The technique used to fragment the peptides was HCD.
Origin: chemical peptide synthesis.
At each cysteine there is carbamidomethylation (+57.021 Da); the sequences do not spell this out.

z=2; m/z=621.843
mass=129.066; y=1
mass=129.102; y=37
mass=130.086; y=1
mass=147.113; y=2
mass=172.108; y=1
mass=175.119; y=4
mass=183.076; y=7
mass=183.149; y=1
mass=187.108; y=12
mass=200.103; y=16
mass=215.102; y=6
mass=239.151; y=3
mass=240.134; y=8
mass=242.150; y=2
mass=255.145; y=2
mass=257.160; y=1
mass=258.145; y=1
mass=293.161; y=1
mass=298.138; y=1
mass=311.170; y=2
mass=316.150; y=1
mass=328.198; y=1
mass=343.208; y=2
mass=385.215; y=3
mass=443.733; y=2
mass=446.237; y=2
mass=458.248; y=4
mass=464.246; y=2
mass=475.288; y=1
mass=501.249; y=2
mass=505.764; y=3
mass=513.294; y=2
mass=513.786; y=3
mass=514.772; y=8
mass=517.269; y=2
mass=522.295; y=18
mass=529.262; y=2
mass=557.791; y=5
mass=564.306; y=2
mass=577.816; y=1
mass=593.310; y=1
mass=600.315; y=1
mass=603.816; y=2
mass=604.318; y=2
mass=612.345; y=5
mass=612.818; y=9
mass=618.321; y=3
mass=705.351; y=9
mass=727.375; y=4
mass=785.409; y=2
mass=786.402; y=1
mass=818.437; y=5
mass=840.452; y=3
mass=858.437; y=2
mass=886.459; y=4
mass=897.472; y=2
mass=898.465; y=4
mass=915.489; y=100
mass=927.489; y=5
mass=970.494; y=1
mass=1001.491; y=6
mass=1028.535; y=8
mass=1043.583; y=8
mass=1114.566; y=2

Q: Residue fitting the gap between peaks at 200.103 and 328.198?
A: The spacing of 128.095 matches lysine (K), whose residue mass is 128.095.

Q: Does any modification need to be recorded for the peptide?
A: No modifications to list.

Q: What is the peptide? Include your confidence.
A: AQKPLSTAAAER
Confidence: 99%

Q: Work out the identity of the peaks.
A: [(915.489, "y9"), (522.295, "y10(2+)"), (200.103, "b2"), (705.351, "y7"), (1043.583, "y10"), (183.076, "b2-NH3"), (818.437, "y8"), (458.248, "y9(2+)"), (898.465, "y9-NH3"), (175.119, "y1"), (618.321, "y6"), (513.786, "y10-NH3(2+)"), (897.472, "y9-H2O"), (513.294, "y10-H2O(2+)"), (517.269, "y5"), (311.170, "b3-NH3"), (446.237, "y4"), (172.108, "a2"), (600.315, "y6-H2O"), (257.160, "int. QK"), (577.816, "y11-NH3(2+)"), (328.198, "b3")]

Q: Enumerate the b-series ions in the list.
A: b2 and b3.

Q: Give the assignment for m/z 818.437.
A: For m/z 818.437, the assignment is y8: the last 8 residues (LSTAAAER), charge 1+.

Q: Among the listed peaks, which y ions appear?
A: y1, y4, y5, y6, y7, y8, y9 and y10.

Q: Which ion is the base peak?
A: Assignment for m/z 915.489: y9, i.e. the last 9 residues (PLSTAAAER), charge 1+.